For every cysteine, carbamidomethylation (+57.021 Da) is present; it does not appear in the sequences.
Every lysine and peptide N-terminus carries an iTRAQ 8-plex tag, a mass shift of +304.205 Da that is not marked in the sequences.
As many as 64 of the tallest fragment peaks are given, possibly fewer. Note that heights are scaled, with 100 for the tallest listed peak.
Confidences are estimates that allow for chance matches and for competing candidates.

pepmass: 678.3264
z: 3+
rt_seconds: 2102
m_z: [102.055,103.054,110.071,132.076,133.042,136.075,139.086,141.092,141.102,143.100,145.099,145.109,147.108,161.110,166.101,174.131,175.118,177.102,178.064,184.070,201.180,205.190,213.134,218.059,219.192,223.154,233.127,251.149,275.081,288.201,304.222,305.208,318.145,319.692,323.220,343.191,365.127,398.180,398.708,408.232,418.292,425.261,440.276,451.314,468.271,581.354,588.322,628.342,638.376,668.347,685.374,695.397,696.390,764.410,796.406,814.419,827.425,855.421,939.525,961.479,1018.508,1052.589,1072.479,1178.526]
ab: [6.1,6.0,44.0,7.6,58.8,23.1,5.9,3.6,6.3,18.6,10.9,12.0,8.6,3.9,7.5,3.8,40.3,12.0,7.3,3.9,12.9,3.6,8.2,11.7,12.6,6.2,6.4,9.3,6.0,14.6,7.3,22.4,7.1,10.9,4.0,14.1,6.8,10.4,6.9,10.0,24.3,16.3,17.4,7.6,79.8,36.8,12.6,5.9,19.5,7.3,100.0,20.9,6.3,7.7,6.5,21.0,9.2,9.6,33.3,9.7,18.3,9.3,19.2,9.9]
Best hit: YIGGCCGFEPYHIR
Certainty: almost certain
Monoisotopic mass: 2031.9602 Da
Error: -1.4 ppm
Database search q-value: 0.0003
Observed mass: 2031.957 Da
Order not shown by the fragments: none
Fragment matches:
| m/z | ion |
|---|---|
| 685.374 | y5 |
| 468.271 | b1 |
| 133.042 | imm(C(cam)) |
| 110.071 | imm(H) |
| 175.118 | y1 |
| 581.354 | b2 |
| 136.075 | imm(Y) |
| 814.419 | y6 |
| 695.397 | b4 |
| 638.376 | b3 |
| 1072.479 | b7 |
| 1018.508 | y8 |
| 440.276 | a1 |
| 425.261 | y3 |
| 288.201 | y2 |
| 343.191 | y5 2+ |
| 588.322 | y4 |
| 218.059 | int GC |
| 398.180 | int PYH |
| 408.232 | y3-NH3 |
| 1178.526 | y9 |
| 961.479 | y7 |
| 855.421 | b5 |
| 251.149 | int HI |
| 213.134 | y3 2+ |
| 668.347 | y5-NH3 |
| 398.708 | y6-H2O 2+ |
| 365.127 | int CGF |
| 796.406 | y6-H2O |
| 223.154 | int HI-CO |
| 102.055 | imm(E) |
| 275.081 | int GGC |

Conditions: The proteins had been digested by trypsin. The mass spectrometer was Q Exactive.